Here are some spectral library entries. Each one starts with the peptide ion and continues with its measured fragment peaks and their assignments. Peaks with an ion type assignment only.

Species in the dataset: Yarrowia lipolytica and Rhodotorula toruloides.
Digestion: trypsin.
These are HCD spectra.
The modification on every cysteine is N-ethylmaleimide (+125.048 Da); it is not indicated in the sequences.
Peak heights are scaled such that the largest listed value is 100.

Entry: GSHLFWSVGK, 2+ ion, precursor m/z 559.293
110.0706  42 [H immonium]
129.1013  37 [y1-H2O]
130.0857  14 [y1-NH3]
147.1120  41 [y1]
186.1228  15 [y2-H2O]
204.1335  84 [y2]
223.1557  9 [internal HL-CO]
251.1492  14 [internal HL]
254.1257  8 [a3]
264.1075  21 [b3-H2O]
282.1190  78 [b3]
303.2020  23 [y3]
367.2095  11 [a4]
390.2338  32 [y4]
395.2037  48 [b4]
487.2666  98 [y8^2+]
530.7849  11 [y9^2+]
550.2861  30 [precursor-H2O^2+]
576.3160  31 [y5]
723.3822  100 [y6]
728.3497  18 [b6]
797.3727  19 [b7-H2O]
815.3870  21 [b7]
836.4655  79 [y7]
896.4436  14 [b8-H2O]
914.4504  13 [b8]
971.4711  13 [b9]
Confidence: 0.99

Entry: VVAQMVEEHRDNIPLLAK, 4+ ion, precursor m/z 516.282
110.0705  5 [H immonium]
129.1012  6 [y1-H2O]
130.0856  5 [y1-NH3]
147.1116  12 [y1]
171.1479  44 [a2]
199.1431  17 [b2]
201.1217  5 [y2-NH3]
218.1488  5 [y2]
541.3702  11 [y5]
555.6342  8 [y14^3+]
588.8458  11 [y10^2+]
598.3158  7 [y15^3+]
621.9955  65 [y16^3+]
653.3628  9 [y11^2+]
655.0194  28 [y17^3+]
717.8883  37 [y12^2+]
767.4187  41 [y13^2+]
832.9407  100 [y14^2+]
888.4536  13 [y15-NH3^2+]
896.9667  17 [y15^2+]
Confidence: 0.99